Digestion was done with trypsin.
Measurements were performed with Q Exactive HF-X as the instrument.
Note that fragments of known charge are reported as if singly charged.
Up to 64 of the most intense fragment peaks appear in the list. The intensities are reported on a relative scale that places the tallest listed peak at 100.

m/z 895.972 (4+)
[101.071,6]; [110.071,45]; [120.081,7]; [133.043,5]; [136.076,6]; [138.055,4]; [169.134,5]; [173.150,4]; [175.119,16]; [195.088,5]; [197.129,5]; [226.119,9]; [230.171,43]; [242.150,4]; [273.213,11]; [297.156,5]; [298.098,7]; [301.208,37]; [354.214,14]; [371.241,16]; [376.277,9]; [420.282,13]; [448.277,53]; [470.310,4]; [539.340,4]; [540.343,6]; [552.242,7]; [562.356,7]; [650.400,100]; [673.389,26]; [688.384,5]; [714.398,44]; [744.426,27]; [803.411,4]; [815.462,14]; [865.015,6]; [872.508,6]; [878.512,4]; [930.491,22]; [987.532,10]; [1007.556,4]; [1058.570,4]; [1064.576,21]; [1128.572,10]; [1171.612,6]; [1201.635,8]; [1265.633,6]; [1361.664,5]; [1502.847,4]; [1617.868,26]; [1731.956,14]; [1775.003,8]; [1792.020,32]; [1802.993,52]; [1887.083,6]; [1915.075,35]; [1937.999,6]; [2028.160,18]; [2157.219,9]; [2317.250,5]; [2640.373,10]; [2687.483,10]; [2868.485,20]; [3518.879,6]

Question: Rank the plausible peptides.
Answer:
#1 (tmt)-AFPQAAN(deam)GSAK(tmt)DLAILQC(cam)HGELDPM(ox)VPVR | probable
#2 (tmt)-AFPQAAN(deam)GSAK(tmt)DLAILQC(cam)HGELDP(ox)MVPVR | unlikely

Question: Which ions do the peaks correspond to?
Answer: [(175.119, "y1"), (371.241, "y3"), (470.310, "y4"), (714.398, "y6"), (1128.572, "y10"), (1265.633, "y11"), (301.208, "b1"), (448.277, "b2"), (673.389, "b4"), (744.426, "b5"), (815.462, "b6"), (930.491, "b7"), (1502.847, "b11"), (1617.868, "b12"), (1915.075, "b15"), (2028.160, "b16"), (354.214, "y3-NH3"), (650.400, "y6-CH4SO"), (878.512, "y8-CH4SO"), (1007.556, "y9-CH4SO"), (1064.576, "y10-CH4SO"), (1201.635, "y11-CH4SO"), (1361.664, "y12-CH4SO"), (273.213, "a1"), (420.282, "a2"), (1887.083, "a15"), (169.134, "int. VP-CO"), (195.088, "int. HG"), (197.129, "int. VP"), (226.119, "int. PQ"), (242.150, "int. LQ"), (297.156, "int. PQA"), (298.098, "int. C(cam)H"), (101.071, "immonium Q"), (110.071, "immonium H"), (120.081, "immonium F"), (133.043, "immonium C(cam)"), (230.171, "tag ion")]